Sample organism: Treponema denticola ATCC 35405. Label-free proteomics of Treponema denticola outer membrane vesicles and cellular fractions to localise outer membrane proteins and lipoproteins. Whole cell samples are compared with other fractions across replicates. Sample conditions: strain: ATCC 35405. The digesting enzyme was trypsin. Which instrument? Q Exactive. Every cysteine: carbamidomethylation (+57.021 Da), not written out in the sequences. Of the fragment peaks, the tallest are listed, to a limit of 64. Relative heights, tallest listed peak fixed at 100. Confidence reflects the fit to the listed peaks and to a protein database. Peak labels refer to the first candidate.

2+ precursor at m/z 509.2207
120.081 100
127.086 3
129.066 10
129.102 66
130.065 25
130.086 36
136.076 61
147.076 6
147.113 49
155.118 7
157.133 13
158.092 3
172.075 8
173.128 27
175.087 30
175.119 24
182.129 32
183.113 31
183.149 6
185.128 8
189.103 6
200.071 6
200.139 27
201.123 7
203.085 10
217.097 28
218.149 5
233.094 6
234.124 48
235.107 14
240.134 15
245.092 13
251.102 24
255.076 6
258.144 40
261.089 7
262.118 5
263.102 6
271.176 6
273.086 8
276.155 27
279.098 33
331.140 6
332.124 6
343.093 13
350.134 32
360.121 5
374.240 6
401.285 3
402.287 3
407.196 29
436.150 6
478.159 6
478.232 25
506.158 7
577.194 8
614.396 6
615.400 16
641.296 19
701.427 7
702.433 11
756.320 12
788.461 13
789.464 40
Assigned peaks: {"120.081": "immonium F", "129.102": "y1-H2O+", "130.086": "y1-NH3+", "136.076": "immonium Y", "147.113": "y1+", "203.085": "AM internal", "233.094": "ME-CO internal", "234.124": "a2+", "235.107": "YA internal", "245.092": "b2-NH3+", "251.102": "DY-CO internal", "258.144": "y2-H2O+", "261.089": "ME internal", "262.118": "b2+", "263.102": "FD internal", "276.155": "y2+", "279.098": "DY internal", "332.124": "AME internal", "350.134": "DYA internal", "360.121": "b3-NH3+", "407.196": "y3+", "478.232": "y4+", "641.296": "y5+", "756.320": "y6+"}
Best candidate: NFDYAMEK (0.99)
Elemental formula: C45H64N10O15S
Calculated mass: 1016.4273 Da
Mass error: -0.5 ppm
Explained intensity: 58%
Bonds covered: 6 of 7
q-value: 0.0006
Taxon: Treponema denticola
Precursor neutral mass: 1016.427 Da
Order not fixed by the main ion series: N1-F2